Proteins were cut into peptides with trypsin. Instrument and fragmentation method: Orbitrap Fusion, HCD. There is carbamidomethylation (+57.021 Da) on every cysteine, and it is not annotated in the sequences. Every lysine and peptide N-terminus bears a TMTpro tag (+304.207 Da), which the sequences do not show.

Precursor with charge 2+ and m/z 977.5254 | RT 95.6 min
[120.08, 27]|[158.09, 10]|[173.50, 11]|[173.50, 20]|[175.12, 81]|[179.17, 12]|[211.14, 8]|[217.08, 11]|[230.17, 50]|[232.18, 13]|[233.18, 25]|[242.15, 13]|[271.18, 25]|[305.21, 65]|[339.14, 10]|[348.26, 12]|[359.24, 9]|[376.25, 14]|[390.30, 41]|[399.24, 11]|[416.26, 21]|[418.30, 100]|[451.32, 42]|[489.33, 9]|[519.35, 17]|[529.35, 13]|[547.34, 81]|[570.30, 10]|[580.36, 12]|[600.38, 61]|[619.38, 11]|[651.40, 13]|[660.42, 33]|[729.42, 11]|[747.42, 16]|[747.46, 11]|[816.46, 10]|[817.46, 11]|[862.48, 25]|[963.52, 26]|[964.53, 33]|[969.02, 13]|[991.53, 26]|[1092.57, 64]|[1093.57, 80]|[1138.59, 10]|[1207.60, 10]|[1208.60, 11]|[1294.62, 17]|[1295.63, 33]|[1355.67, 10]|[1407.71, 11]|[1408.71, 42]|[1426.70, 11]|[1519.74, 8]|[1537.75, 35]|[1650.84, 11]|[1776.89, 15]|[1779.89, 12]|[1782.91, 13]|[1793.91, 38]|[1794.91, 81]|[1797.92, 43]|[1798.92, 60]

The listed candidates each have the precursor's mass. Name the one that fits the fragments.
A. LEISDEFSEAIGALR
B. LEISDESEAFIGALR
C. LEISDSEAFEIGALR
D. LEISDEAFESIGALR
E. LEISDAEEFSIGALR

The answer is A, LEISDEFSEAIGALR. Matched b and y ions by option: 19 for A, 15 for B, 13 for C, 15 for D and 13 for E.

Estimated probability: 99%
Peak labels:
175.12 y1+
359.24 y3+
416.26 y4+
529.35 y5+
600.38 y6+
729.42 y7+
816.46 y8+
963.52 y9+
1092.57 y10+
1207.60 y11+
1294.62 y12+
1407.71 y13+
418.30 b1+
547.34 b2+
660.42 b3+
747.46 b4+
862.48 b5+
991.53 b6+
1138.59 b7+
158.09 y1-NH3+
271.18 y2-NH3+
399.24 y4-NH3+
390.30 a1+
519.35 a2+
969.02 precursor-NH3++
217.08 internal SE
242.15 internal AIG
120.08 imm(F)
305.21 whole tag
1093.57 y10+ iso1
1208.60 y11+ iso1